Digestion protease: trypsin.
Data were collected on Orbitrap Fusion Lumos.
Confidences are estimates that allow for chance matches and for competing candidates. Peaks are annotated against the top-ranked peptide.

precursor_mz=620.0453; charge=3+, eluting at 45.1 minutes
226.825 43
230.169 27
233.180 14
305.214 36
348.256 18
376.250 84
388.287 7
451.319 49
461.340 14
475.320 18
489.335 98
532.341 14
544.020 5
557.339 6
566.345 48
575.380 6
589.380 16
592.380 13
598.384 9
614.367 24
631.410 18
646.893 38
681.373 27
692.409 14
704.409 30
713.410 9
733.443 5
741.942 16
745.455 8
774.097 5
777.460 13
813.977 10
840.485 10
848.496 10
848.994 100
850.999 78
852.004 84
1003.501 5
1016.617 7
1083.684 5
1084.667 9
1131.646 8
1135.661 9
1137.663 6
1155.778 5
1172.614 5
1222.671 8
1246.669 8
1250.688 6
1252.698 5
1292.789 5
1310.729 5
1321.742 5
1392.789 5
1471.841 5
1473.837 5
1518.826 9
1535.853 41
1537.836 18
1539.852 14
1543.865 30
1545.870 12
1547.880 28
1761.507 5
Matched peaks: b1 = 376.250 | y1 = 451.319 | y2 = 566.345 | b7^2 = 646.893 | whole tag = 305.214 | b8^2 = 704.409 | y3 = 681.373 | y5^2 = 614.367 | b4 = 631.410 | b2 = 475.320 | a1 = 348.256 | b6^2 = 589.380 | y8^2 = 741.942 | y7^2 = 692.409 | b3 = 532.341 | b5 = 745.455 | y4^2 = 557.339 | b7 = 1292.789
Likeliest peptide: [TMTpro]-AVGVNK[TMTpro]N[Deamidated]DK[TMTpro], 99%
Precursor mass error: -0.0 ppm; Bond coverage: 8 of 8; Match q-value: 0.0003; Protein's organism: Bdellovibrio bacteriovorus; Order taken from the database: none